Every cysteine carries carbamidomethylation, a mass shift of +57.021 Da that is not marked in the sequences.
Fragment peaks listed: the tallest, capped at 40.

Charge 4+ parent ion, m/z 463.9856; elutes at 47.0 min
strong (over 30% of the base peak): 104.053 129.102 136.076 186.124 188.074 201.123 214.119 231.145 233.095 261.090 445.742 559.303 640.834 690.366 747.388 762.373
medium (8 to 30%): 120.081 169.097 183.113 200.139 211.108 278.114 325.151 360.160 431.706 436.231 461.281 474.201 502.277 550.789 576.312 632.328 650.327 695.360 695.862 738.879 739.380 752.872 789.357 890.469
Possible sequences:
1. MEVNVYNIKGEDTGRK (almost certain)
Calculated monoisotopic mass: 1851.9149 Da | Bond coverage: 10 of 15 | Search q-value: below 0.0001 | Residues whose order the peaks leave open: M1-E2, G10-E11, T13-K16
Identified fragments: y4 (461.281), y4++ (231.145), y5 (576.312), y7 (762.373), y8 (890.469), y8++ (445.742), y9++ (502.277), y10++ (559.303), y11++ (640.834), y12++ (690.366), y13++ (747.388), b2 (261.090), b3 (360.160), b4 (474.201), y1-H2O (129.102), y10-NH3++ (550.789), y13-NH3++ (738.879), a2 (233.095), int(KG) (186.124), int(VN) (214.119), int(YN) (278.114), immonium M (104.053), immonium Y (136.076), y13-NH3++ isotope (739.380)

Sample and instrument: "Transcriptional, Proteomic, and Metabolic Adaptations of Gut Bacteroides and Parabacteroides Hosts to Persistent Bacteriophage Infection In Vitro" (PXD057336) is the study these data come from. Digested with trypsin. Run on Orbitrap Exploris 480, fragmented with HCD.